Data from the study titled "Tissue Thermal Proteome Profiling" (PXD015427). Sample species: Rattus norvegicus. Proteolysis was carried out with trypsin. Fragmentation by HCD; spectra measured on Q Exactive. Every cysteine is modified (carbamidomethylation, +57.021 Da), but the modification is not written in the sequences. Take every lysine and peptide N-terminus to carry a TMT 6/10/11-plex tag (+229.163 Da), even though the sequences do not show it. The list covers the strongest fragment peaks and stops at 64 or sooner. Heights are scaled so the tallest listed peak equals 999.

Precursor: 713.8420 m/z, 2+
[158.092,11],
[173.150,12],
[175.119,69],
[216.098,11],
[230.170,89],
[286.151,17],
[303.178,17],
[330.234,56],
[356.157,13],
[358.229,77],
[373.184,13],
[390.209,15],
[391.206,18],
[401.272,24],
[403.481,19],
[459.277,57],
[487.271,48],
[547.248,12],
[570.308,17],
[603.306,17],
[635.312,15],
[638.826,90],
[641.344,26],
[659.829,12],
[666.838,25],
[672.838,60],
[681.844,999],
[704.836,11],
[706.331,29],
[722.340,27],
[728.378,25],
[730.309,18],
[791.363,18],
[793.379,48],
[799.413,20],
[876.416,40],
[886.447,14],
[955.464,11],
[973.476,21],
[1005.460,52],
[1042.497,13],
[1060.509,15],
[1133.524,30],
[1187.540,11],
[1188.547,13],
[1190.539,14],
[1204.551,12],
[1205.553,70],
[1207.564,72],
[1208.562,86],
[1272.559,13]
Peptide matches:
- QEM[Oxidation]ASASSSQR 0.99
Mods: oxidation on M3 | Molecular formula: C52[13C]4H96N17[15N]O23S | Calculated monoisotopic mass: 1425.6721 Da | Precursor error: -1.9 ppm | Backbone bonds with an ion: 8 of 10 | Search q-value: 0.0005
What each peak is: 158.092: y1-NH3, 175.119: y1, 230.170: tag ion, 286.151: y2-NH3, 303.178: y2, 330.234: a1, 358.229: b1, 373.184: y3-NH3, 390.209: y3, 459.277: a2, 487.271: b2, 547.248: y5-NH3, 570.308: b3-CH4SO, 635.312: y6, 641.344: b4-CH4SO, 681.844: prec-CH4SO++, 704.836: prec-H2O++, 722.340: y7, 728.378: b5-CH4SO, 793.379: y8, 799.413: b6-CH4SO, 876.416: y9-CH4SO, 886.447: b7-CH4SO, 973.476: b8-CH4SO, 1005.460: y10-CH4SO, 1060.509: b9-CH4SO